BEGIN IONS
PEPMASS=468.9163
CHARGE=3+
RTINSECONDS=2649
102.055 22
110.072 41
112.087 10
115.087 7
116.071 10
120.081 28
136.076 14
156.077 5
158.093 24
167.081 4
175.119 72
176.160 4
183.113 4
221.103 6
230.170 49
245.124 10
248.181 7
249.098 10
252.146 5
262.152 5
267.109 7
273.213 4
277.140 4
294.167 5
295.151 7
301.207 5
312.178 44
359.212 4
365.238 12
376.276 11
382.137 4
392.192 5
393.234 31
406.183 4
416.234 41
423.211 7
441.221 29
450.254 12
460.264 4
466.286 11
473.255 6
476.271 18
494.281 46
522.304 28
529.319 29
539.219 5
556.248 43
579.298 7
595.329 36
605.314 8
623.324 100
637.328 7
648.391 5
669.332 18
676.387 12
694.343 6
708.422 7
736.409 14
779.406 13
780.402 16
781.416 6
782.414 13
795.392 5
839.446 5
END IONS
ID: (tmt)-YTELLDEHR, confident
Modifications: a TMT 6/10/11-plex tag on the N-terminus
Calculated monoisotopic mass: 1403.7248 Da
Error: +1.6 ppm
Explained intensity: 67%
Measured neutral mass: 1403.727 Da
Order taken from the database: none
Matched peaks: 102.055 (imm(E)), 110.072 (imm(H)), 112.087 (imm(R-NH3)), 136.076 (imm(Y)), 158.093 (y1-NH3), 175.119 (y1), 230.170 (cleaved tag), 249.098 (int(EH-H2O)), 267.109 (int(EH)), 294.167 (y2-H2O), 295.151 (y2-NH3), 312.178 (y2), 365.238 (a1), 382.137 (int(DEH)), 393.234 (b1), 423.211 (y3-H2O), 441.221 (y3), 466.286 (a2), 476.271 (b2-H2O), 494.281 (b2), 539.219 (y4-NH3), 556.248 (y4), 595.329 (a3), 605.314 (b3-H2O), 623.324 (b3), 669.332 (y5), 736.409 (b4), 782.414 (y6)

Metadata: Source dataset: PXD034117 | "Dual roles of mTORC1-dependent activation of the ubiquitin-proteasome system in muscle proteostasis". The origin of the sample is Mus musculus. Recorded for this sample: material: skeletal muscle. Peptides were generated by digestion with trypsin. Instrument for these spectra: Q Exactive HF.